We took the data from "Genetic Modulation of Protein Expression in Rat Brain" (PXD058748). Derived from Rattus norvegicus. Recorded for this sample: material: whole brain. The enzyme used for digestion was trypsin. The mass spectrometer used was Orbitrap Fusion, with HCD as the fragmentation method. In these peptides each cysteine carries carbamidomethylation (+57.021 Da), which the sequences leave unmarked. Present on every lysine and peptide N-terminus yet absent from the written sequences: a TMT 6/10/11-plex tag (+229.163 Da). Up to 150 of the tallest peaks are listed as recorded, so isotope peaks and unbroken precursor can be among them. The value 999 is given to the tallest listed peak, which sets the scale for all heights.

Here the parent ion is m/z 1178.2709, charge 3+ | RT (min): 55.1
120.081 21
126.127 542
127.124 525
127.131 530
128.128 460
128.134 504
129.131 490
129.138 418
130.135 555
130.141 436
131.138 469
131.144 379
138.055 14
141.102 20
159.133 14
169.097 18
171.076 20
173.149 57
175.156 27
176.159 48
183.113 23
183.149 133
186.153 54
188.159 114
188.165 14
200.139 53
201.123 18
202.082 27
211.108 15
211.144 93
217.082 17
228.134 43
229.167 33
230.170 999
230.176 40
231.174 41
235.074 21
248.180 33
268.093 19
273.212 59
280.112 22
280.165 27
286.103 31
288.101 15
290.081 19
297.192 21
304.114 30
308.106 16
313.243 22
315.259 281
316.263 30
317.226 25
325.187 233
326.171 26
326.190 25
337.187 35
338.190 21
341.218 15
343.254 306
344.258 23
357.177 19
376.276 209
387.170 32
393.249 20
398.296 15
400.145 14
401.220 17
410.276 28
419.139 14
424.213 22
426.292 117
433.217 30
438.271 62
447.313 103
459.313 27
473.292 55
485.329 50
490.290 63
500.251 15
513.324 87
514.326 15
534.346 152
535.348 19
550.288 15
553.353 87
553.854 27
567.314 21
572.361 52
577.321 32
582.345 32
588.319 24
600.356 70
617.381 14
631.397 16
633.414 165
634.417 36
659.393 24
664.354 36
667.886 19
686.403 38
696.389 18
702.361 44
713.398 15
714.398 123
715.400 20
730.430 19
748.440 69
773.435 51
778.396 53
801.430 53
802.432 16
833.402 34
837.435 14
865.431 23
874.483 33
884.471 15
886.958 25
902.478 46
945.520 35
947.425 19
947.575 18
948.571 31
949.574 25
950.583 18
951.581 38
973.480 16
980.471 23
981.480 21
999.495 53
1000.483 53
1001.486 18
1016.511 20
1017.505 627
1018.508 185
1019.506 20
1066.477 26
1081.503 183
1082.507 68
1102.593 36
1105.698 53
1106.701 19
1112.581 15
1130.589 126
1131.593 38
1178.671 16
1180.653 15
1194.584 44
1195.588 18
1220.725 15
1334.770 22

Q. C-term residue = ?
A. Lysine, symbol K.

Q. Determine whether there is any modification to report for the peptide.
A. Modified: yes (oxidation on M2).

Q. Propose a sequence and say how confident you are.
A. LM[Oxidation]SSNSTDLPLNIECFMNDKDVSAK, 0.99

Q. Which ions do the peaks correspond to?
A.
y1: 376.28
y2: 447.31
y3: 534.35
y4: 633.41
y5: 748.44
y6: 1105.70
y6(2+): 553.35
y7: 1220.73
y8: 1334.77
y8(2+): 667.89
y11(2+): 886.96
b1: 343.25
b2: 490.29
b3: 577.32
b4: 664.35
b5: 778.40
b6: 865.43
b8: 1081.50
b9: 1194.58
y5-H2O: 730.43
y15-H2O(2+): 1112.58
b2-CH4SO: 426.29
b3-CH4SO: 513.32
b4-CH4SO: 600.36
b5-CH4SO: 714.40
b6-CH4SO: 801.43
b7-CH4SO: 902.48
b8-CH4SO: 1017.51
b9-CH4SO: 1130.59
a1: 315.26
a6: 837.44
int STD-H2O: 286.10
int STD: 304.11
int PLN: 325.19
int DLP: 326.17
int LNI: 341.22
int NIE: 357.18
int LPLN: 438.27
int PLNIE: 567.31
int KDV: 572.36
int DKD: 588.32
int KDVS: 659.39
int NDKD: 702.36
immonium F: 120.08
whole tag: 230.17
tag reporter: 126.13
tag reporter: 127.12
tag reporter: 127.13
tag reporter: 128.13
tag reporter: 128.13
tag reporter: 129.13
tag reporter: 129.14
tag reporter: 130.14
tag reporter: 130.14
tag reporter: 131.14
tag reporter: 131.14
whole tag+i: 231.17
a1+i: 316.26
int PLN+i: 326.19
b1+i: 344.26
b3-CH4SO+i: 514.33
y3+i: 535.35
y6(2+)+i: 553.85
y4+i: 634.42
b5-CH4SO+i: 715.40
b6-CH4SO+i: 802.43
b8-CH4SO+i: 1018.51
b8-CH4SO+2i: 1019.51
b8+i: 1082.51
y6+i: 1106.70
b9-CH4SO+i: 1131.59
b9+i: 1195.59

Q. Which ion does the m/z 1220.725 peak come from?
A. The signal at m/z 1220.725 corresponds to y7, namely the last 7 residues (DKDVSAK), charge 1+.

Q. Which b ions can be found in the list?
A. b1, b2, b3, b4, b5, b6, b8 and b9.

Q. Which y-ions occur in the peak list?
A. y1, y2, y3, y4, y5, y6, y7, y8 and y11.

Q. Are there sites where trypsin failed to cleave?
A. Uncut after K20; total 1.